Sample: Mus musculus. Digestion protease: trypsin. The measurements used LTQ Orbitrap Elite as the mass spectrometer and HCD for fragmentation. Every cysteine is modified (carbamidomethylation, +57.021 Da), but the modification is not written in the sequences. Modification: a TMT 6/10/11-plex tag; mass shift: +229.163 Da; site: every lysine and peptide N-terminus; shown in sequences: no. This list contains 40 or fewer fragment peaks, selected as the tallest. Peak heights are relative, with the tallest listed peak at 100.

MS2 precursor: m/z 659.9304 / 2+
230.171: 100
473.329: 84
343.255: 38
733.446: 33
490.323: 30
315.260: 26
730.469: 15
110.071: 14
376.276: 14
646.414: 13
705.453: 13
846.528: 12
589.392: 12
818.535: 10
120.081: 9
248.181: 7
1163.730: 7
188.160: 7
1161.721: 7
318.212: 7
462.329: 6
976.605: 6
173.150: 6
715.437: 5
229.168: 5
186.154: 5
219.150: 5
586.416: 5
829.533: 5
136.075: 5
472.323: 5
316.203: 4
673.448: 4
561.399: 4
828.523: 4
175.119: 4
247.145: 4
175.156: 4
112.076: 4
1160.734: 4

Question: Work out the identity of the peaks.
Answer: y1 +K (376.276); y2 +P (473.329); y3 +I (586.416); y4 +S (673.448); y5 +G (730.469); y6 +V (829.533); y7 +F (976.605); b1 +L (343.255); b2 +F (490.323); b3 +V (589.392); b4 +G (646.414); b5 +S (733.446); b6 +I (846.528); b5-H2O (715.437); b6-H2O (828.523); a1 (315.260); a2 (462.329); a3 (561.399); a5 (705.453); a6 (818.535); FV-CO internal (219.150); FV internal (247.145); imm. F (120.081); whole tag (230.171)

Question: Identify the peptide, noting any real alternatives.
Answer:
* LFVGSIPK	firm, 99%

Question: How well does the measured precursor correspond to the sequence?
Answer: Against the calculated m/z of 659.9286, the error is +2.8 ppm.

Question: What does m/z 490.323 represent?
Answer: The peak at m/z 490.323 comes from b2, that is, the first 2 residues (LF), charge 1+.